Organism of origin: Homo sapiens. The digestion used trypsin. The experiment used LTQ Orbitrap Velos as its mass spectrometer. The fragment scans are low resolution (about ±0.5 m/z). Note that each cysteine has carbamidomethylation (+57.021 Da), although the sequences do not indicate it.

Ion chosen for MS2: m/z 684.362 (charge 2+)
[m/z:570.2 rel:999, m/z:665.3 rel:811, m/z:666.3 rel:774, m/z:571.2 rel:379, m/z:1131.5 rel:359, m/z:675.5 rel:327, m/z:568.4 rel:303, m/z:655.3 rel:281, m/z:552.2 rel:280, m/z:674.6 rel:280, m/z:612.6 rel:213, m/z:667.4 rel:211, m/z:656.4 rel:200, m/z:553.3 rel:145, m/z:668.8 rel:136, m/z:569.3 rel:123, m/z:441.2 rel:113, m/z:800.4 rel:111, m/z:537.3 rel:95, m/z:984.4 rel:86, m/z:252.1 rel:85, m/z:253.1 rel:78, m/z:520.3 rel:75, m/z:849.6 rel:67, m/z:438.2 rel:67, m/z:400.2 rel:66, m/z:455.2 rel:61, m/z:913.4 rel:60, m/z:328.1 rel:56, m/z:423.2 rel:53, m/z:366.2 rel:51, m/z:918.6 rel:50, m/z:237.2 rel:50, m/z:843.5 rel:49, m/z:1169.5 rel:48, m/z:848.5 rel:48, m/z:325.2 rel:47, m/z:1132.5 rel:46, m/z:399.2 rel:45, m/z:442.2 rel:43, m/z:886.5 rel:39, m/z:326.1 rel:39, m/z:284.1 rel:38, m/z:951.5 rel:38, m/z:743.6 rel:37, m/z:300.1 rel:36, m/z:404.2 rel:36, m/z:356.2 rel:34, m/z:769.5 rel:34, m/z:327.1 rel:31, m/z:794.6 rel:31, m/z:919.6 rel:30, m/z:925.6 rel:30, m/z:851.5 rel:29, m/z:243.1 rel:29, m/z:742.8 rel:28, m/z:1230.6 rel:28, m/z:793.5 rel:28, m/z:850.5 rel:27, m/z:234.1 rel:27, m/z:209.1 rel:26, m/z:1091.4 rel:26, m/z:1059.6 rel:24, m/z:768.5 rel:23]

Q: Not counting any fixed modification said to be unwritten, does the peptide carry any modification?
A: Yes, the peptide has a heavy SILAC label on R11.

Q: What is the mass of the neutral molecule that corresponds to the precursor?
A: Neutral mass = 2 × (m/z − 1.00728) = 1366.709 Da.

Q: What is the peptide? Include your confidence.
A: HVFAIFNTEQR[+6.0201] - 0.99

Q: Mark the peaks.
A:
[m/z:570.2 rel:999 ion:?, m/z:665.3 rel:811 ion:?, m/z:666.3 rel:774 ion:?, m/z:571.2 rel:379 ion:?, m/z:1131.5 rel:359 ion:y9, m/z:675.5 rel:327 ion:parent-H2O++, m/z:568.4 rel:303 ion:b5, m/z:655.3 rel:281 ion:?, m/z:552.2 rel:280 ion:?, m/z:674.6 rel:280 ion:?, m/z:612.6 rel:213 ion:?, m/z:667.4 rel:211 ion:?, m/z:656.4 rel:200 ion:?, m/z:553.3 rel:145 ion:?, m/z:668.8 rel:136 ion:?, m/z:569.3 rel:123 ion:b5 13C, m/z:441.2 rel:113 ion:?, m/z:800.4 rel:111 ion:y6, m/z:537.3 rel:95 ion:?, m/z:984.4 rel:86 ion:y8, m/z:252.1 rel:85 ion:?, m/z:253.1 rel:78 ion:?, m/z:520.3 rel:75 ion:?, m/z:849.6 rel:67 ion:?, m/z:438.2 rel:67 ion:y3, m/z:400.2 rel:66 ion:?, m/z:455.2 rel:61 ion:b4, m/z:913.4 rel:60 ion:?, m/z:328.1 rel:56 ion:?, m/z:423.2 rel:53 ion:?, m/z:366.2 rel:51 ion:b3-H2O, m/z:918.6 rel:50 ion:?, m/z:237.2 rel:50 ion:b2, m/z:843.5 rel:49 ion:?, m/z:1169.5 rel:48 ion:b10-H2O, m/z:848.5 rel:48 ion:?, m/z:325.2 rel:47 ion:?, m/z:1132.5 rel:46 ion:y9 13C, m/z:399.2 rel:45 ion:?, m/z:442.2 rel:43 ion:?, m/z:886.5 rel:39 ion:?, m/z:326.1 rel:39 ion:?, m/z:284.1 rel:38 ion:?, m/z:951.5 rel:38 ion:?, m/z:743.6 rel:37 ion:?, m/z:300.1 rel:36 ion:?, m/z:404.2 rel:36 ion:?, m/z:356.2 rel:34 ion:a3, m/z:769.5 rel:34 ion:?, m/z:327.1 rel:31 ion:?, m/z:794.6 rel:31 ion:?, m/z:919.6 rel:30 ion:?, m/z:925.6 rel:30 ion:?, m/z:851.5 rel:29 ion:?, m/z:243.1 rel:29 ion:?, m/z:742.8 rel:28 ion:?, m/z:1230.6 rel:28 ion:y10, m/z:793.5 rel:28 ion:?, m/z:850.5 rel:27 ion:?, m/z:234.1 rel:27 ion:?, m/z:209.1 rel:26 ion:a2, m/z:1091.4 rel:26 ion:?, m/z:1059.6 rel:24 ion:b9, m/z:768.5 rel:23 ion:?]

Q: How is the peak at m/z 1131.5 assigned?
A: mz=1131.5; ion=y9; description=the last 9 residues (FAIFNTEQR), charge 1+

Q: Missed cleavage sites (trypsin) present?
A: None were missed.